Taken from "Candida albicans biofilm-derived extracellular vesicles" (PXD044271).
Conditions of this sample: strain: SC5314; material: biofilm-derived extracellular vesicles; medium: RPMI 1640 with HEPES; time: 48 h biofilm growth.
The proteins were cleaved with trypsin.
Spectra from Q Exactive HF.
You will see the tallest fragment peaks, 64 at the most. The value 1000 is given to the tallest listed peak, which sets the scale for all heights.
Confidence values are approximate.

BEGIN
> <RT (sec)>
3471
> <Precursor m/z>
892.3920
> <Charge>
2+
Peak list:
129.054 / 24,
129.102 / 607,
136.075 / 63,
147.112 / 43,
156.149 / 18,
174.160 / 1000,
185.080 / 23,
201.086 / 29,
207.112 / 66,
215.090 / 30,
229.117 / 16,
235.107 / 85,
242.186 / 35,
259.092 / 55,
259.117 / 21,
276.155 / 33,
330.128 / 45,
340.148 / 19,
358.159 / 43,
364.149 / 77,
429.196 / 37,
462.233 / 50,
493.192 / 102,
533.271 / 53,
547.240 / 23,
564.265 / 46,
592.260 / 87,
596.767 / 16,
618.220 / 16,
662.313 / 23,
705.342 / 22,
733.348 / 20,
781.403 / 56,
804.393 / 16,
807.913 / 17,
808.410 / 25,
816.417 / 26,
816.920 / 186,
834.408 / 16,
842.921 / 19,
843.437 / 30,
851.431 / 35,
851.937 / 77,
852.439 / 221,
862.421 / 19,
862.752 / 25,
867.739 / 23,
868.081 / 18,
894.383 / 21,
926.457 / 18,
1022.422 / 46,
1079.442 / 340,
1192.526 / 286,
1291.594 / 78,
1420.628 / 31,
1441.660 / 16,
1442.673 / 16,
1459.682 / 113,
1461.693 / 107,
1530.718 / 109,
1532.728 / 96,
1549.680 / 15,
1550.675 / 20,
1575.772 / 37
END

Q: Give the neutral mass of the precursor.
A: 1782.769 Da, which is the difference m/z − 1.00728 multiplied by 2.

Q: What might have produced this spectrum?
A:
#1 YAEEVIGEC(cam)AEAWEK | 99%

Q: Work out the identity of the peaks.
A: [(147.112, "y1"), (276.155, "y2"), (462.233, "y3"), (533.271, "y4"), (662.313, "y5"), (733.348, "y6"), (1022.422, "y8"), (1079.442, "y9"), (1192.526, "y10"), (596.767, "y10++"), (1291.594, "y11"), (1420.628, "y12"), (1549.680, "y13"), (235.107, "b2"), (364.149, "b3"), (493.192, "b4"), (592.260, "b5"), (705.342, "b6"), (129.102, "y1-H2O"), (207.112, "a2"), (564.265, "a5"), (330.128, "int. AEE"), (340.148, "int. EEV-H2O"), (358.159, "int. EEV"), (429.196, "int. AEEV"), (136.075, "imm. Y"), (1550.675, "y13 isotope")]

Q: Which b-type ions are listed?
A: b2, b3, b4, b5 and b6.

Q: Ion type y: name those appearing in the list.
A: y1, y2, y3, y4, y5, y6, y8, y9, y10, y11, y12 and y13.

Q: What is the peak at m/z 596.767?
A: Assignment for m/z 596.767: y10++, i.e. the last 10 residues (IGECAEAWEK), charge 2+.

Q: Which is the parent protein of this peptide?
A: Inorganic pyrophosphatase (IPP1, P83777), residues 216 to 230.